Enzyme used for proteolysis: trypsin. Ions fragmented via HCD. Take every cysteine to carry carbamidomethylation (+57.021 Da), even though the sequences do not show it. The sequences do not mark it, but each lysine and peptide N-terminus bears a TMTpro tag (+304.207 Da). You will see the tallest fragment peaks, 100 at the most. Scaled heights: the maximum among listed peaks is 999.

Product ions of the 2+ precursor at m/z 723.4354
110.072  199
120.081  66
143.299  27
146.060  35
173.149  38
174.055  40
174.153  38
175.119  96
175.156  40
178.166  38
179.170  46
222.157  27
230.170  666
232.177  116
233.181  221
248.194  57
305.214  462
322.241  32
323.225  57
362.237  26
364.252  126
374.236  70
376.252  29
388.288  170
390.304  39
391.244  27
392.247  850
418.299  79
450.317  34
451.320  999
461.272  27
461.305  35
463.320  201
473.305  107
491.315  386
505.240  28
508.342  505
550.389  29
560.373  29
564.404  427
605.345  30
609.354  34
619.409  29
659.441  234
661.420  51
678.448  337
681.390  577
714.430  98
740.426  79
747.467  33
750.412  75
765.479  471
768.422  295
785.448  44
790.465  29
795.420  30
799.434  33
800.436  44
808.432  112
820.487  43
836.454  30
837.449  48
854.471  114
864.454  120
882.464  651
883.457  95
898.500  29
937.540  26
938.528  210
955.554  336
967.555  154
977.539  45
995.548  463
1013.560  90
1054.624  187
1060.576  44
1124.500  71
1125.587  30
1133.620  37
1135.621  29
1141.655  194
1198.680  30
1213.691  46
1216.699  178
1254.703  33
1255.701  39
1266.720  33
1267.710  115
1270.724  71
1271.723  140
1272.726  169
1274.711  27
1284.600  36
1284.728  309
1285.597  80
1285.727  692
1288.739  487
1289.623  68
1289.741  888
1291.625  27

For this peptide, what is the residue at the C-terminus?
Lysine, written K.

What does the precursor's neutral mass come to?
The m/z less the proton mass (1.00728), all multiplied by 2, is 1444.856 Da.

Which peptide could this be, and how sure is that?
* SVW(+3.99)SNLK (0.90)

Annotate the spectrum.
tag ion = 305.21 | a1+ = 364.25 | y4-H2O++ = 374.24 | b1+ = 392.25 | y1+ = 451.32 | a2+ = 463.32 | b2-H2O+ = 473.31 | b2+ = 491.32 | int W(+3.99)SNL = 505.24 | y2+ = 564.40 | y3-NH3+ = 661.42 | y3+ = 678.45 | b3+ = 681.39 | prec-H2O++ = 714.43 | a4+ = 740.43 | y4-H2O+ = 747.47 | b4-H2O+ = 750.41 | y4+ = 765.48 | b4+ = 768.42 | a5+ = 854.47 | b5-H2O+ = 864.45 | b5+ = 882.46 | y5-H2O+ = 937.54 | y5-NH3+ = 938.53 | y5+ = 955.55 | a6+ = 967.56 | b6-H2O+ = 977.54 | b6+ = 995.55 | y6+ = 1054.62

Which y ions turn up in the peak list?
y1, y2, y3, y4, y5 and y6.

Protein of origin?
Small ribosomal subunit protein uS5m (MRPS5, P82675, Homo sapiens), residues 420 to 426.